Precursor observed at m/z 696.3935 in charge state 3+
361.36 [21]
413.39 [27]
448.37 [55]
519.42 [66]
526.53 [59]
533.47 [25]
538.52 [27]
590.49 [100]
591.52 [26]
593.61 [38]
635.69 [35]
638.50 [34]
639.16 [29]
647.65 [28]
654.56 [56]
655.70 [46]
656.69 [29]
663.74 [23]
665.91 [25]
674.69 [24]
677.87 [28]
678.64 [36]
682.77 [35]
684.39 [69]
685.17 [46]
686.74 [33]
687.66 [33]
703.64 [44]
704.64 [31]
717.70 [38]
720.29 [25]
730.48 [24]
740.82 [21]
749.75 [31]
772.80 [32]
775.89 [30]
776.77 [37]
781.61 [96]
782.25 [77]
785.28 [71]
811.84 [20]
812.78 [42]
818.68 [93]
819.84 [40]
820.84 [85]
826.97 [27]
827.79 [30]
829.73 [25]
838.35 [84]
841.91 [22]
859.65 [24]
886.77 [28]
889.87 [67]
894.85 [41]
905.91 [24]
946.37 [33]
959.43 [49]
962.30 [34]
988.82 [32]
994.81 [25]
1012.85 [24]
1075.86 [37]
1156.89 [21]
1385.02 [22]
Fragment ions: 361.36 [y3 +TLK] | 448.37 [y4 +S] | 519.42 [y5 +A] | 590.49 [y6 +A] | 703.64 [y7 +I] | 818.68 [y8 +D] | 988.82 [y10 +GL] | 1075.86 [y11 +S] | 538.52 [y11(2+)] | 638.50 [y13(2+) +TV] | 717.70 [y15(2+) +GT] | 781.61 [y16(2+) +Q] | 838.35 [y17(2+) +L] | 894.85 [y18(2+) +L] | 959.43 [y19(2+) +E] | 413.39 [b4] | 526.53 [b5 +L] | 654.56 [b6 +Q] | 812.78 [b8 +GT] | 1012.85 [b10 +TV] | 1156.89 [b12 +SG] | 635.69 [b13(2+) +L] | 1385.02 [b14 +D] | 749.75 [b15(2+) +I] | 785.28 [b16(2+) +A] | 820.84 [b17(2+) +A] | 994.81 [b10-H2O] | 740.82 [b15-H2O(2+)] | 811.84 [b17-H2O(2+)] | 905.91 [b19-H2O(2+)] | 962.30 [b20-H2O(2+)] | 591.52 [y6 isotope] | 819.84 [y8 isotope]
Interpretation: GIELLQGTTVSGLDIAASTLK
Confidence: 99%
Other possibilities: none
PTMs: none
Monoisotopic mass: 2086.1522 Da
Precursor error: +3.1 ppm
Intensity explained: 58%
Cleavages seen: 15 of 20
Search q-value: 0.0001
Taxon: Selaginella moellendorffii
Precursor neutral mass: 2086.159 Da
Order taken from the database: G1-I2, G7-T8, T9-V10, T19-K21

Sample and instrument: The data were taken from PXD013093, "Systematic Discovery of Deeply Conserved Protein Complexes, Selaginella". Sample source (organism): Selaginella moellendorffii. Digestion was done with trypsin. The data come from Orbitrap Fusion Lumos. Low-resolution MS/MS; allow 0.5 m/z on fragment masses.